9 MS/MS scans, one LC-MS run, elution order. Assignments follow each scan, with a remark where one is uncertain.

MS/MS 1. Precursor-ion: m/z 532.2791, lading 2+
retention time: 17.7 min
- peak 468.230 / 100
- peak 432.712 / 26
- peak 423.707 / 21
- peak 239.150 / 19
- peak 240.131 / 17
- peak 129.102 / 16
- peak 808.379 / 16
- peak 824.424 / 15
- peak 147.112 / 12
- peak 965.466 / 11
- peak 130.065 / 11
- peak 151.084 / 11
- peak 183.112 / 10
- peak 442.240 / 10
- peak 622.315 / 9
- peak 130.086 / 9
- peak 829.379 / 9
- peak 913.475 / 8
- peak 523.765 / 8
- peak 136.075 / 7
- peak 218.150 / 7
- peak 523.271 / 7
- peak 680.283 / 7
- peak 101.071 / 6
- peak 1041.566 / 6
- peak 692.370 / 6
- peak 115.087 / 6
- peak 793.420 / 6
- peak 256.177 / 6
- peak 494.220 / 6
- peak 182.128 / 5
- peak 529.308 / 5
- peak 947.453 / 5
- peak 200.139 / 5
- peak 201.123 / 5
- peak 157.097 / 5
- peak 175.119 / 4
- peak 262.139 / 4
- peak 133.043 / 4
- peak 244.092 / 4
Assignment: VRGEVAPDAK with a sodium ion in place of a proton (+21.982 Da) (unlocalised)
Posterior probability: 0.40
Alternatives: none
Annotation:
- peak 468.230 / 100 unassigned
- peak 432.712 / 26 unassigned
- peak 423.707 / 21 b(8)(2+)
- peak 239.150 / 19 b(2)-NH3
- peak 240.131 / 17 unassigned
- peak 129.102 / 16 y(1)-H2O
- peak 808.379 / 16 y(8)
- peak 824.424 / 15 unassigned
- peak 147.112 / 12 y(1)
- peak 965.466 / 11 unassigned
- peak 130.065 / 11 unassigned
- peak 151.084 / 11 unassigned
- peak 183.112 / 10 unassigned
- peak 442.240 / 10 b(4)
- peak 622.315 / 9 y(6)
- peak 130.086 / 9 y(1)-NH3
- peak 829.379 / 9 b(8)-NH3
- peak 913.475 / 8 unassigned
- peak 523.765 / 8 precursor-NH3(2+)
- peak 136.075 / 7 unassigned
- peak 218.150 / 7 y(2)
- peak 523.271 / 7 precursor-H2O(2+)
- peak 680.283 / 7 unassigned
- peak 101.071 / 6 unassigned
- peak 1041.566 / 6 unassigned
- peak 692.370 / 6 b(7)-NH3
- peak 115.087 / 6 unassigned
- peak 793.420 / 6 unassigned
- peak 256.177 / 6 b(2)
- peak 494.220 / 6 unassigned
- peak 182.128 / 5 unassigned
- peak 529.308 / 5 unassigned
- peak 947.453 / 5 y(9)-NH3
- peak 200.139 / 5 y(2)-H2O
- peak 201.123 / 5 y(2)-NH3
- peak 157.097 / 5 unassigned
- peak 175.119 / 4 unassigned
- peak 262.139 / 4 unassigned
- peak 133.043 / 4 unassigned
- peak 244.092 / 4 unassigned

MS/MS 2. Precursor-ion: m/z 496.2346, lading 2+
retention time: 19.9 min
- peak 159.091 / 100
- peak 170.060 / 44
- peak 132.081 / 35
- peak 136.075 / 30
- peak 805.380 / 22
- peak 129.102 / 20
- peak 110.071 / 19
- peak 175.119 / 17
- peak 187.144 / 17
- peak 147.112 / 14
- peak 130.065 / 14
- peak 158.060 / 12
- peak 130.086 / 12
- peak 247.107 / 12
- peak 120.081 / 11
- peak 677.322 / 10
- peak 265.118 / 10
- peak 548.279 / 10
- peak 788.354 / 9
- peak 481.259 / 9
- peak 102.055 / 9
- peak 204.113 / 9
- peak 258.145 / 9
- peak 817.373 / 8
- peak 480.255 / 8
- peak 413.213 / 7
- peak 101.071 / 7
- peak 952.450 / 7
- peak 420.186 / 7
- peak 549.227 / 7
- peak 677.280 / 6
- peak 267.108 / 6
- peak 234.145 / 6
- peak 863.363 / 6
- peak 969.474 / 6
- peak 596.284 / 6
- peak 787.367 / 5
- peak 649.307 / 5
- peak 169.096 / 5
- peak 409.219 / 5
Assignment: WQELHEK and a sodium ion in place of a proton (+21.982 Da), position not fixed by the fragments
Posterior probability: 0.90
Alternatives: none
Annotation:
- peak 159.091 / 100 imm. W
- peak 170.060 / 44 unassigned
- peak 132.081 / 35 unassigned
- peak 136.075 / 30 unassigned
- peak 805.380 / 22 y(6)
- peak 129.102 / 20 y(1)-H2O
- peak 110.071 / 19 imm. H
- peak 175.119 / 17 unassigned
- peak 187.144 / 17 unassigned
- peak 147.112 / 14 y(1)
- peak 130.065 / 14 unassigned
- peak 158.060 / 12 unassigned
- peak 130.086 / 12 y(1)-NH3
- peak 247.107 / 12 unassigned
- peak 120.081 / 11 unassigned
- peak 677.322 / 10 y(5)
- peak 265.118 / 10 unassigned
- peak 548.279 / 10 y(4)
- peak 788.354 / 9 y(6)-NH3
- peak 481.259 / 9 unassigned
- peak 102.055 / 9 imm. E
- peak 204.113 / 9 unassigned
- peak 258.145 / 9 unassigned
- peak 817.373 / 8 unassigned
- peak 480.255 / 8 unassigned
- peak 413.213 / 7 unassigned
- peak 101.071 / 7 imm. Q
- peak 952.450 / 7 unassigned
- peak 420.186 / 7 unassigned
- peak 549.227 / 7 unassigned
- peak 677.280 / 6 unassigned
- peak 267.108 / 6 unassigned
- peak 234.145 / 6 unassigned
- peak 863.363 / 6 unassigned
- peak 969.474 / 6 unassigned
- peak 596.284 / 6 unassigned
- peak 787.367 / 5 y(6)-H2O
- peak 649.307 / 5 unassigned
- peak 169.096 / 5 unassigned
- peak 409.219 / 5 unassigned

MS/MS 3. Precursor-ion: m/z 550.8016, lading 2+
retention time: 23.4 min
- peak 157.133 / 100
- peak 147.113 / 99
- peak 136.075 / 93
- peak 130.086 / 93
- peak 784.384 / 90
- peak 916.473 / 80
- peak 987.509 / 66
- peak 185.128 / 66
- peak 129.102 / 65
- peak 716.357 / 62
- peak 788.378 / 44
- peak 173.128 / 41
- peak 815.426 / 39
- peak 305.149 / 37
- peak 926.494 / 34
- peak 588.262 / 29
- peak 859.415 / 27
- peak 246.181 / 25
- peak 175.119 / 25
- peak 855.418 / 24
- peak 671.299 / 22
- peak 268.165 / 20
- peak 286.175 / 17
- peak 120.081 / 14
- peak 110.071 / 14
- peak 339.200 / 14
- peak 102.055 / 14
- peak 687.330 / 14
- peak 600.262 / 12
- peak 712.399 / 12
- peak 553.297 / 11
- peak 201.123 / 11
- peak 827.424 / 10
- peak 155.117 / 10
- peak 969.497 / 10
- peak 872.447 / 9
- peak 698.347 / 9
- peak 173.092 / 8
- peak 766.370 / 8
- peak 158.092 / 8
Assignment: LASLSDPELR
Posterior probability: 0.75
Alternatives: none
Annotation:
- peak 157.133 / 100 a(2)
- peak 147.113 / 99 unassigned
- peak 136.075 / 93 unassigned
- peak 130.086 / 93 unassigned
- peak 784.384 / 90 unassigned
- peak 916.473 / 80 y(8)
- peak 987.509 / 66 y(9)
- peak 185.128 / 66 b(2)
- peak 129.102 / 65 unassigned
- peak 716.357 / 62 y(6)
- peak 788.378 / 44 unassigned
- peak 173.128 / 41 unassigned
- peak 815.426 / 39 unassigned
- peak 305.149 / 37 unassigned
- peak 926.494 / 34 unassigned
- peak 588.262 / 29 unassigned
- peak 859.415 / 27 unassigned
- peak 246.181 / 25 unassigned
- peak 175.119 / 25 y(1)
- peak 855.418 / 24 unassigned
- peak 671.299 / 22 unassigned
- peak 268.165 / 20 unassigned
- peak 286.175 / 17 unassigned
- peak 120.081 / 14 unassigned
- peak 110.071 / 14 unassigned
- peak 339.200 / 14 unassigned
- peak 102.055 / 14 imm. E
- peak 687.330 / 14 unassigned
- peak 600.262 / 12 unassigned
- peak 712.399 / 12 unassigned
- peak 553.297 / 11 unassigned
- peak 201.123 / 11 unassigned
- peak 827.424 / 10 unassigned
- peak 155.117 / 10 unassigned
- peak 969.497 / 10 y(9)-H2O
- peak 872.447 / 9 unassigned
- peak 698.347 / 9 y(6)-H2O
- peak 173.092 / 8 unassigned
- peak 766.370 / 8 unassigned
- peak 158.092 / 8 y(1)-NH3

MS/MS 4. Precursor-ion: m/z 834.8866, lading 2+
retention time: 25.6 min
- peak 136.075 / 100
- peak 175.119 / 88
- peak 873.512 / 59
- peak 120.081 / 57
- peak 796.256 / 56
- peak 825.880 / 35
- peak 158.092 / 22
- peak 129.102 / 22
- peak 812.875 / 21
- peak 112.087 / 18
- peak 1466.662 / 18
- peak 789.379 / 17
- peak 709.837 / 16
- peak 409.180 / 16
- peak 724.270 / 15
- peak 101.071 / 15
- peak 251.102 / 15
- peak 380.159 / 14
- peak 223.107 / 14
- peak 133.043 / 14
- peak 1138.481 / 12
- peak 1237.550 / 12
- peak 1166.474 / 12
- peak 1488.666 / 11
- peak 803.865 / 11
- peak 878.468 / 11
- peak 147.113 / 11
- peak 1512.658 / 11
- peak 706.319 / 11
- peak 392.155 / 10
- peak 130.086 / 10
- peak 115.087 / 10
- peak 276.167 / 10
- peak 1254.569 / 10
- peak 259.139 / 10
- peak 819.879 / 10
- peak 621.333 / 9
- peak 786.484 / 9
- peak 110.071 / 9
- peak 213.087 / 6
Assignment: YSFC[Carbamidomethyl]TDSAVLVQTR with a sodium ion in place of a proton (+21.982 Da) (unlocalised)
Posterior probability: 0.40
Alternatives: none
Annotation:
- peak 136.075 / 100 imm. Y
- peak 175.119 / 88 y(1)
- peak 873.512 / 59 y(8)
- peak 120.081 / 57 imm. F
- peak 796.256 / 56 b(6)
- peak 825.880 / 35 precursor-H2O(2+)
- peak 158.092 / 22 y(1)-NH3
- peak 129.102 / 22 unassigned
- peak 812.875 / 21 unassigned
- peak 112.087 / 18 imm. R-NH3
- peak 1466.662 / 18 unassigned
- peak 789.379 / 17 unassigned
- peak 709.837 / 16 y(12)(2+)
- peak 409.180 / 16 unassigned
- peak 724.270 / 15 unassigned
- peak 101.071 / 15 imm. Q
- peak 251.102 / 15 b(2)
- peak 380.159 / 14 b(3)-H2O
- peak 223.107 / 14 a(2)
- peak 133.043 / 14 imm. C(cam)
- peak 1138.481 / 12 a(10)
- peak 1237.550 / 12 unassigned
- peak 1166.474 / 12 b(10)
- peak 1488.666 / 11 y(13)-NH3
- peak 803.865 / 11 unassigned
- peak 878.468 / 11 unassigned
- peak 147.113 / 11 unassigned
- peak 1512.658 / 11 unassigned
- peak 706.319 / 11 unassigned
- peak 392.155 / 10 unassigned
- peak 130.086 / 10 unassigned
- peak 115.087 / 10 unassigned
- peak 276.167 / 10 y(2)
- peak 1254.569 / 10 y(11)-NH3
- peak 259.139 / 10 y(2)-NH3
- peak 819.879 / 10 unassigned
- peak 621.333 / 9 unassigned
- peak 786.484 / 9 y(7)
- peak 110.071 / 9 unassigned
- peak 213.087 / 6 unassigned

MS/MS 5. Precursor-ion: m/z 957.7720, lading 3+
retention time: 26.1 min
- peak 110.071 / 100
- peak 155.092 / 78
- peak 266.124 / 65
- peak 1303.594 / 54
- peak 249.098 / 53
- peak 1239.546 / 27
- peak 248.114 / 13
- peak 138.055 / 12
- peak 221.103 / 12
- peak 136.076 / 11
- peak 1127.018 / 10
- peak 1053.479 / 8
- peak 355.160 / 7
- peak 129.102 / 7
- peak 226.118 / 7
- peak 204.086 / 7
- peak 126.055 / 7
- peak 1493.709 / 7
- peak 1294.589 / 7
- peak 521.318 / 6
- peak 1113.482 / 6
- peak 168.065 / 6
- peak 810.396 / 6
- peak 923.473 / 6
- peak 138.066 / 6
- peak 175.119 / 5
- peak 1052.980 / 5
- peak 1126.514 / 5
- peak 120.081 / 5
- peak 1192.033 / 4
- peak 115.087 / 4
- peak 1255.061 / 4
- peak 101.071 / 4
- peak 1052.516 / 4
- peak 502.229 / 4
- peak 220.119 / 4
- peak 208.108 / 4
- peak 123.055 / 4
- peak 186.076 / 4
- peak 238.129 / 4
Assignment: HQPQEFPTYVEPTNEEIC[Carbamidomethyl]EAFRK, carrying a sodium ion in place of a proton (+21.982 Da) at an undetermined site
Posterior probability: 0.40
Alternatives: none
Annotation:
- peak 110.071 / 100 imm. H
- peak 155.092 / 78 unassigned
- peak 266.124 / 65 b(2)
- peak 1303.594 / 54 y(21)(2+)
- peak 249.098 / 53 b(2)-NH3
- peak 1239.546 / 27 unassigned
- peak 248.114 / 13 b(2)-H2O
- peak 138.055 / 12 unassigned
- peak 221.103 / 12 unassigned
- peak 136.076 / 11 imm. Y
- peak 1127.018 / 10 y(18)(2+) iso1
- peak 1053.479 / 8 y(17)(2+) iso1
- peak 355.160 / 7 internal PQE
- peak 129.102 / 7 y(1)-H2O
- peak 226.118 / 7 internal QP
- peak 204.086 / 7 unassigned
- peak 126.055 / 7 unassigned
- peak 1493.709 / 7 y(12)
- peak 1294.589 / 7 y(21)-H2O(2+)
- peak 521.318 / 6 y(4)
- peak 1113.482 / 6 unassigned
- peak 168.065 / 6 unassigned
- peak 810.396 / 6 y(6)
- peak 923.473 / 6 y(7)
- peak 138.066 / 6 unassigned
- peak 175.119 / 5 unassigned
- peak 1052.980 / 5 y(17)(2+)
- peak 1126.514 / 5 y(18)(2+)
- peak 120.081 / 5 imm. F
- peak 1192.033 / 4 unassigned
- peak 115.087 / 4 unassigned
- peak 1255.061 / 4 y(20)(2+)
- peak 101.071 / 4 imm. Q
- peak 1052.516 / 4 y(8)
- peak 502.229 / 4 internal PQEF
- peak 220.119 / 4 unassigned
- peak 208.108 / 4 unassigned
- peak 123.055 / 4 unassigned
- peak 186.076 / 4 unassigned
- peak 238.129 / 4 a(2)

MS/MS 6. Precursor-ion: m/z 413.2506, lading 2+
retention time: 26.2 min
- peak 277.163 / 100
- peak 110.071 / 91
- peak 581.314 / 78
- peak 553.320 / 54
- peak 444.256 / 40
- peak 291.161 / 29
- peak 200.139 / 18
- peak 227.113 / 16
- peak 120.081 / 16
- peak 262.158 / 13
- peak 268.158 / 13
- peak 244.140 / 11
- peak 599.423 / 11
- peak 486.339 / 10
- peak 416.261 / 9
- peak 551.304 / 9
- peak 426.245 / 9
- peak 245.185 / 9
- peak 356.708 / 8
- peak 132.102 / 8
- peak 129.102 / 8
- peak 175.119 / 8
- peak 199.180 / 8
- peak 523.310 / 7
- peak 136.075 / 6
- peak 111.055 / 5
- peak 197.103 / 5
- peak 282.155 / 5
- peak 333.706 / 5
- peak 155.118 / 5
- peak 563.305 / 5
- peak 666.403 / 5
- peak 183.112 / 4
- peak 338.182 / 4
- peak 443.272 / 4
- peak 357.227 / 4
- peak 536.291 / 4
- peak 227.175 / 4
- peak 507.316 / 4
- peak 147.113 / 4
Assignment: SRLSHLI
Posterior probability: 0.95
Alternatives: none
Annotation:
- peak 277.163 / 100 unassigned
- peak 110.071 / 91 imm. H
- peak 581.314 / 78 b(5)
- peak 553.320 / 54 a(5)
- peak 444.256 / 40 b(4)
- peak 291.161 / 29 b(5)(2+)
- peak 200.139 / 18 unassigned
- peak 227.113 / 16 b(2)-NH3
- peak 120.081 / 16 unassigned
- peak 262.158 / 13 unassigned
- peak 268.158 / 13 unassigned
- peak 244.140 / 11 b(2)
- peak 599.423 / 11 unassigned
- peak 486.339 / 10 unassigned
- peak 416.261 / 9 a(4)
- peak 551.304 / 9 unassigned
- peak 426.245 / 9 b(4)-H2O
- peak 245.185 / 9 y(2)
- peak 356.708 / 8 unassigned
- peak 132.102 / 8 y(1)
- peak 129.102 / 8 unassigned
- peak 175.119 / 8 unassigned
- peak 199.180 / 8 unassigned
- peak 523.310 / 7 unassigned
- peak 136.075 / 6 unassigned
- peak 111.055 / 5 unassigned
- peak 197.103 / 5 unassigned
- peak 282.155 / 5 b(5)-H2O(2+)
- peak 333.706 / 5 unassigned
- peak 155.118 / 5 unassigned
- peak 563.305 / 5 b(5)-H2O
- peak 666.403 / 5 unassigned
- peak 183.112 / 4 unassigned
- peak 338.182 / 4 internal LSH
- peak 443.272 / 4 unassigned
- peak 357.227 / 4 b(3)
- peak 536.291 / 4 unassigned
- peak 227.175 / 4 y(2)-H2O
- peak 507.316 / 4 unassigned
- peak 147.113 / 4 unassigned

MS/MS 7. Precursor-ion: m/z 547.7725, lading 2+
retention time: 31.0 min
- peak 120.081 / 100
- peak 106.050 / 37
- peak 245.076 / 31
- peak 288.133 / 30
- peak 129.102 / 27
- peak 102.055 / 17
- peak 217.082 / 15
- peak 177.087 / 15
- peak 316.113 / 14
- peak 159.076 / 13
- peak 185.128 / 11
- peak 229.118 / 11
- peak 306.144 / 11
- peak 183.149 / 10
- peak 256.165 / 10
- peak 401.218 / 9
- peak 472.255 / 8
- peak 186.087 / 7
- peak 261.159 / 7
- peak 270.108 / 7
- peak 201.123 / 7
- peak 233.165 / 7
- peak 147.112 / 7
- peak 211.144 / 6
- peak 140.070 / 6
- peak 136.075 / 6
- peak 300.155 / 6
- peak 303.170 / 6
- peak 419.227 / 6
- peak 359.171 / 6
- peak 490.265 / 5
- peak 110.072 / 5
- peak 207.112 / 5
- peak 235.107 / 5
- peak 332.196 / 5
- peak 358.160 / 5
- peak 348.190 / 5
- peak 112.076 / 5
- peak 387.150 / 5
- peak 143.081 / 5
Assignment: ASFLAAIDEAS
Posterior probability: 0.99
Alternatives: none
Annotation:
- peak 120.081 / 100 imm. F
- peak 106.050 / 37 y(1)
- peak 245.076 / 31 internal DE
- peak 288.133 / 30 b(3)-H2O
- peak 129.102 / 27 unassigned
- peak 102.055 / 17 imm. E
- peak 217.082 / 15 internal DE-CO
- peak 177.087 / 15 y(2)
- peak 316.113 / 14 internal DEA
- peak 159.076 / 13 b(2)
- peak 185.128 / 11 internal LA
- peak 229.118 / 11 internal ID
- peak 306.144 / 11 b(3)
- peak 183.149 / 10 unassigned
- peak 256.165 / 10 internal LAA
- peak 401.218 / 9 b(4)-H2O
- peak 472.255 / 8 b(5)-H2O
- peak 186.087 / 7 unassigned
- peak 261.159 / 7 internal FL
- peak 270.108 / 7 unassigned
- peak 201.123 / 7 internal ID-CO
- peak 233.165 / 7 internal FL-CO
- peak 147.112 / 7 unassigned
- peak 211.144 / 6 unassigned
- peak 140.070 / 6 unassigned
- peak 136.075 / 6 unassigned
- peak 300.155 / 6 internal AID
- peak 303.170 / 6 unassigned
- peak 419.227 / 6 b(4)
- peak 359.171 / 6 unassigned
- peak 490.265 / 5 b(5)
- peak 110.072 / 5 unassigned
- peak 207.112 / 5 internal SF-CO
- peak 235.107 / 5 internal SF
- peak 332.196 / 5 internal FLA
- peak 358.160 / 5 internal IDE
- peak 348.190 / 5 internal SFL
- peak 112.076 / 5 unassigned
- peak 387.150 / 5 unassigned
- peak 143.081 / 5 internal AA

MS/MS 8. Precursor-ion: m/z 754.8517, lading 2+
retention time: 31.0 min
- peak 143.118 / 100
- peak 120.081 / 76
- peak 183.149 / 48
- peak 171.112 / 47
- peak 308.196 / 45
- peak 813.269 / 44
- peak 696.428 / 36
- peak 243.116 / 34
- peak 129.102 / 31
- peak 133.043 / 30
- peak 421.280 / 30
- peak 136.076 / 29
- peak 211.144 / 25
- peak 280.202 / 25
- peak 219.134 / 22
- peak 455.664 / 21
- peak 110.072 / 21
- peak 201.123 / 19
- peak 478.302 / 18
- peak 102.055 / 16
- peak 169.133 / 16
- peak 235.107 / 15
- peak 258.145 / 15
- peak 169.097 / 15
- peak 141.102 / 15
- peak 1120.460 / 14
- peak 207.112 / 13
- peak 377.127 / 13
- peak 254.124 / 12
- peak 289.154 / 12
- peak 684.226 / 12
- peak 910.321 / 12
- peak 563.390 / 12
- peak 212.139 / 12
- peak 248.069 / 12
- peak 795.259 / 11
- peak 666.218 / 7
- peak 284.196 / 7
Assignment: FSC[Carbamidomethyl]SSDEPPILGLS
Posterior probability: 0.90
Alternatives: none
Annotation:
- peak 143.118 / 100 unassigned
- peak 120.081 / 76 imm. F
- peak 183.149 / 48 unassigned
- peak 171.112 / 47 unassigned
- peak 308.196 / 45 internal PPI
- peak 813.269 / 44 b(7)
- peak 696.428 / 36 y(7)
- peak 243.116 / 34 unassigned
- peak 129.102 / 31 unassigned
- peak 133.043 / 30 imm. C(cam)
- peak 421.280 / 30 internal PPIL
- peak 136.076 / 29 unassigned
- peak 211.144 / 25 unassigned
- peak 280.202 / 25 unassigned
- peak 219.134 / 22 y(2)
- peak 455.664 / 21 unassigned
- peak 110.072 / 21 unassigned
- peak 201.123 / 19 y(2)-H2O
- peak 478.302 / 18 internal PPILG
- peak 102.055 / 16 imm. E
- peak 169.133 / 16 unassigned
- peak 235.107 / 15 b(2)
- peak 258.145 / 15 y(3)-H2O
- peak 169.097 / 15 unassigned
- peak 141.102 / 15 unassigned
- peak 1120.460 / 14 b(10)
- peak 207.112 / 13 a(2)
- peak 377.127 / 13 b(3)-H2O
- peak 254.124 / 12 unassigned
- peak 289.154 / 12 unassigned
- peak 684.226 / 12 b(6)
- peak 910.321 / 12 b(8)
- peak 563.390 / 12 unassigned
- peak 212.139 / 12 unassigned
- peak 248.069 / 12 unassigned
- peak 795.259 / 11 b(7)-H2O
- peak 666.218 / 7 b(6)-H2O
- peak 284.196 / 7 internal ILG

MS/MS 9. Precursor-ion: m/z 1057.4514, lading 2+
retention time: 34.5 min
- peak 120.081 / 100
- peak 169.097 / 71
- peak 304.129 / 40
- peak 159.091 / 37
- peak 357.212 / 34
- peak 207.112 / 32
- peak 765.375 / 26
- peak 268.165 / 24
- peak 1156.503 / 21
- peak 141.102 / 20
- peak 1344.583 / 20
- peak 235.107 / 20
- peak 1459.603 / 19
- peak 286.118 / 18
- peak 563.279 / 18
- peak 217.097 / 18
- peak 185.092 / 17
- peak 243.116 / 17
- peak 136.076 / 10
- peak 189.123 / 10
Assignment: unassigned

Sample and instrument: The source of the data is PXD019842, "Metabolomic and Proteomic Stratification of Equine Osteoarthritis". The sample originates from Equus caballus. Sample conditions: material: synovial fluid; extract: ProteoMiner depleted. The enzyme used for digestion was trypsin. Acquisition instrument: Q Exactive.